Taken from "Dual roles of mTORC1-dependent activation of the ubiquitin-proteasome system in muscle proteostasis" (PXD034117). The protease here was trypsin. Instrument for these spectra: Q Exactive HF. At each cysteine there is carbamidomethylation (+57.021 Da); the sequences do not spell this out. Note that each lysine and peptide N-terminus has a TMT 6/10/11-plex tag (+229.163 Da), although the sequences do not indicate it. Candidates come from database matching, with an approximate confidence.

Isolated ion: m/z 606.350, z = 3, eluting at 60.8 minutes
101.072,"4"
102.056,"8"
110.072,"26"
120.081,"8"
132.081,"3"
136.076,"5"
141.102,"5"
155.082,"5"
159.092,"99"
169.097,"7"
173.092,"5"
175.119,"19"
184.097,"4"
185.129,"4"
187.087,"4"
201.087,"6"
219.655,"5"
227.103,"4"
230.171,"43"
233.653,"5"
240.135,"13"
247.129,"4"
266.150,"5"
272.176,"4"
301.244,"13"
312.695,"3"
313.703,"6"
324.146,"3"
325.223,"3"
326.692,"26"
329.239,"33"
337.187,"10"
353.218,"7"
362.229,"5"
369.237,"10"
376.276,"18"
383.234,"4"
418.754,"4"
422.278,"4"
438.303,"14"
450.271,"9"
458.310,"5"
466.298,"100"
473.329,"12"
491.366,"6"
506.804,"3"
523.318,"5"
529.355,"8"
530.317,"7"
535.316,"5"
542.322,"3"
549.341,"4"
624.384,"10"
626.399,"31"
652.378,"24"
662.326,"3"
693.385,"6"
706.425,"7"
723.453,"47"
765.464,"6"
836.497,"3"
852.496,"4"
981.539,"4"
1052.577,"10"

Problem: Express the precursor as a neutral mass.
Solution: The value is 1816.028 Da, the product of (m/z − 1.00728) and 3.

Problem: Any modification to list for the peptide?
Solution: No, there is none to report.

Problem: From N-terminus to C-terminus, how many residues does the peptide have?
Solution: 14 residues.

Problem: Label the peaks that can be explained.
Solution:
m/z 175.119: y1 +R
m/z 458.310: y4 +ALV
m/z 626.399: y6 +PA
m/z 313.703: y6++
m/z 723.453: y7 +P
m/z 362.229: y7++
m/z 852.496: y8 +E
m/z 981.539: y9 +E
m/z 1052.577: y10 +A
m/z 329.239: b1 +V
m/z 466.298: b2 +H
m/z 233.653: b2++
m/z 652.378: b3 +W
m/z 326.692: b3++
m/z 765.464: b4 +I
m/z 383.234: b4++
m/z 836.497: b5 +A
m/z 418.754: b5++
m/z 706.425: y7-NH3
m/z 301.244: a1
m/z 438.303: a2
m/z 624.384: a3
m/z 141.102: PA-CO internal
m/z 169.097: PA internal
m/z 173.092: AE-CO internal
m/z 185.129: IA internal
m/z 201.087: AE internal
m/z 227.103: EP internal
m/z 240.135: PAA internal
m/z 266.150: PPA internal
m/z 324.146: HW internal
m/z 337.187: PPAA internal
m/z 353.218: PAAL internal
m/z 450.271: PPAAL internal
m/z 549.341: PPAALV internal
m/z 102.056: E immonium
m/z 110.072: H immonium
m/z 159.092: W immonium
m/z 230.171: whole tag

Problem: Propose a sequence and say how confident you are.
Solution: VHWIAEEPPAALVR
Estimated confidence: 99%
Competing matches: n/a

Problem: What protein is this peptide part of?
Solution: Mitochondrial tRNA-specific 2-thiouridylase 1 (Trmu, Q9DAT5), residues 310 to 323.

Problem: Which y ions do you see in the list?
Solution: y1, y4, y6, y7, y8, y9 and y10.